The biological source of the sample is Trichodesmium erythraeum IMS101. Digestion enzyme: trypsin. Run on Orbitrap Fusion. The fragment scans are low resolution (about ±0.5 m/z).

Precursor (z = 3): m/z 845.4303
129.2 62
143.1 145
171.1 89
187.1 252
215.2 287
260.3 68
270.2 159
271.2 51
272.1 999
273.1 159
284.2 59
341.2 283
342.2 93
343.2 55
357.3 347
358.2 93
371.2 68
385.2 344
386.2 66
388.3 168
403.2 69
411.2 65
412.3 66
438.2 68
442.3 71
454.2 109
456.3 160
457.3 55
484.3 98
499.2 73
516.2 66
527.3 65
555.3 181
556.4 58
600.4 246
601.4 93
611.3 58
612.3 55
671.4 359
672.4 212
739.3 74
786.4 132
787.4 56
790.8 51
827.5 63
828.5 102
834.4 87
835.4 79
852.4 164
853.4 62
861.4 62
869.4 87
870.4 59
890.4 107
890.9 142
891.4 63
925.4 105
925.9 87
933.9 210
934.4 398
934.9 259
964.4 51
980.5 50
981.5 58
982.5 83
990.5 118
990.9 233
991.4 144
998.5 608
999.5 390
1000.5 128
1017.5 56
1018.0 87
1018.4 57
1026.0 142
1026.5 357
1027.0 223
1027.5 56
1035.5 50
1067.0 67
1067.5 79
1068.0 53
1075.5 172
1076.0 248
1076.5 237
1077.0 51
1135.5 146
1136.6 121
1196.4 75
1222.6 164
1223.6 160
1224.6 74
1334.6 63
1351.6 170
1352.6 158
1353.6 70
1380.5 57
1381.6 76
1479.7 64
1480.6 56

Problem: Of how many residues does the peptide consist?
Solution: Residue count: 24.

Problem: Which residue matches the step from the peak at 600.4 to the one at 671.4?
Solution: The observed gap, 71.0, agrees with the residue mass of alanine (A), 71.0.

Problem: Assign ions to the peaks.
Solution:
- b3, 272.1
- y9, 998.5
- y17^2+, 934.4
- y9 M+1, 999.5
- y6, 671.4
- y19^2+, 1026.5
- a4, 357.3
- b4, 385.2
- b2, 215.2
- a2, 187.1
- y20^2+, 1076.0
- y5, 600.4
- y18^2+, 990.9
- b6, 555.3
- y12, 1351.6
- y3, 388.3
- y11, 1222.6
- a5, 456.3
- y12 M+1, 1352.6
- y10, 1135.5
- y16^2+, 890.9
- y7, 786.4
- y10 M+1, 1136.6
- b5, 484.3
- y5 M+1, 601.4
- y2, 260.3
- b4 M+1, 386.2
- y12-17, 1334.6
- b6 M+1, 556.4
- y7 M+1, 787.4
- y9-18, 980.5

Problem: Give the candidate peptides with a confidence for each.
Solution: DVGIVAISSNNIESHPDDAPDKLK
Assignment confidence: 99%
Alternatives: n/a

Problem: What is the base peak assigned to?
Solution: m/z: 272.1 | Ion: b3 | Description: the first 3 residues (DVG), charge 1+

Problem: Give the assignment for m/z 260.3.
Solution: m/z 260.3 is identified as y2, representing the last 2 residues (LK), charge 1+.

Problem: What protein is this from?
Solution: Redoxin (Tery_3842, Q10XZ0), residues 70 to 93.